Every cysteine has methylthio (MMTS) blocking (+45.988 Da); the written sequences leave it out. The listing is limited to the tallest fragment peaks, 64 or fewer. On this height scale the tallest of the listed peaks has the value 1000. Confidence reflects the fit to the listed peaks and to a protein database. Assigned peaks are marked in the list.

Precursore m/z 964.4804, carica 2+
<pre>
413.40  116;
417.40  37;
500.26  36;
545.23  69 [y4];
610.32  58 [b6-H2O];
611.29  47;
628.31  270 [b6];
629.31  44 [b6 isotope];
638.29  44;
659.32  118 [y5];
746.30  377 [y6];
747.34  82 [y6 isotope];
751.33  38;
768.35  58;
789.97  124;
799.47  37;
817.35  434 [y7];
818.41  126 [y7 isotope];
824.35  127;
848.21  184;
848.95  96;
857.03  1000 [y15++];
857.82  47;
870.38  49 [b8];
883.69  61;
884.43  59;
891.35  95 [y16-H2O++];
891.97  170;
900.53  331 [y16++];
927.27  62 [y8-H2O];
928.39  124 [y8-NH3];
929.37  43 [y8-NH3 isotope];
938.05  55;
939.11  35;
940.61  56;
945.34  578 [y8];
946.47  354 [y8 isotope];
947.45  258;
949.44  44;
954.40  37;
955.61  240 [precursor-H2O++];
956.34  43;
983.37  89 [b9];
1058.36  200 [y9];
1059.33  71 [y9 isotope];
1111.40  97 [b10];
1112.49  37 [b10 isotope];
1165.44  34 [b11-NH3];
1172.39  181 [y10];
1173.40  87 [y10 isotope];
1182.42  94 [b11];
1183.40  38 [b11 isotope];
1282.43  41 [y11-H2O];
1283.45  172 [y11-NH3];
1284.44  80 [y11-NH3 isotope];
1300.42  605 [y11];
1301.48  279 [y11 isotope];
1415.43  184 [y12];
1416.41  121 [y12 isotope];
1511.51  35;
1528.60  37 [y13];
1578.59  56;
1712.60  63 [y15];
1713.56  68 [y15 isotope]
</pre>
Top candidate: KSPSLDQNIQASNQQNR (very high, 99%)
Formula: C77H130N28O30 | Calculated mass: 1926.9508 Da | Matched intensity: 79% | Bond coverage: 12 of 16 | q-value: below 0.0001 | Source protein: Uncharacterized protein (BEMITA_LOCUS430, A0A9P0G1D4) | Residues: 205-221 | Taxon: Bemisia tabaci | Precursor neutral mass: 1926.946 Da | Residues the ladder does not order: P3-S4, Q14-R17

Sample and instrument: Sample source (organism): Bemisia tabaci. Sample details: material: whole adult insects; medium: cotton seedlings. Digestion was done with trypsin. Spectrometer: LTQ Orbitrap Velos. Fragment m/z values are accurate only to about 0.5.